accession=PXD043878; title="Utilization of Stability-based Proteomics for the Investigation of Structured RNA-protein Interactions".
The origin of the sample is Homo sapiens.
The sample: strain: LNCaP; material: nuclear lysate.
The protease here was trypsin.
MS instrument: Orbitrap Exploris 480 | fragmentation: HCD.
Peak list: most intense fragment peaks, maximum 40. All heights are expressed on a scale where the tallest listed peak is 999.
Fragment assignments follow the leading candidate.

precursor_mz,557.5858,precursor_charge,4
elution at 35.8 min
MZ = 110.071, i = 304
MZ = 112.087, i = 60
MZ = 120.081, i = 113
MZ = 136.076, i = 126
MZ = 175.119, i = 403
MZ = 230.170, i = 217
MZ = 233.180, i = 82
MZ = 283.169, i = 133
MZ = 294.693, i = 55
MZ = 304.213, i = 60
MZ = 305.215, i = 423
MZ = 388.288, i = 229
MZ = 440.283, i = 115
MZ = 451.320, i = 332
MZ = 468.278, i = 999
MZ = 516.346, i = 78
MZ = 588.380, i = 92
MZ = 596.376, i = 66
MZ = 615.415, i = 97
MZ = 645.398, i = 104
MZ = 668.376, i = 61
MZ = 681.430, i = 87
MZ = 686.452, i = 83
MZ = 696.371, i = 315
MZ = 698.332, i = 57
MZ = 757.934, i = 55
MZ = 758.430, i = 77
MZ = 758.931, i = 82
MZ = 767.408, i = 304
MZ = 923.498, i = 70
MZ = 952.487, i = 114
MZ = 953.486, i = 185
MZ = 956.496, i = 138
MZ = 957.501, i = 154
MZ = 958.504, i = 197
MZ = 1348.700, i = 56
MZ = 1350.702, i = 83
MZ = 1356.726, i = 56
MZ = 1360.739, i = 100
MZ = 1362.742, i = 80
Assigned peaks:
y1 +K(tmtpro)	451.320
y2 +H	588.380
y2++	294.693
y3 +G	645.398
y5++ +NK(tmtpro)	596.376
y7++ +GL	681.430
b1 +(tmtpro)-Y	468.278
b3 +PM	696.371
b4 +A	767.408
b6 +VG	923.498
a1	440.283
a3	668.376
imm H	110.071
imm Y	136.076
cleaved tag	305.215
Best candidate: (tmtpro)-YPMAVGLNK(tmtpro)GHK(tmtpro), probability 0.99
Modified residues: a TMTpro tag on the N-terminus, a TMTpro tag on K9 and a TMTpro tag on K12 | Molecular formula: C83[13C]21H170N20[15N]6O24S | Theoretical neutral mass: 2226.3129 Da | Precursor error: +0.6 ppm | Matched intensity: 54% | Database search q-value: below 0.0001 | Taxon: Homo sapiens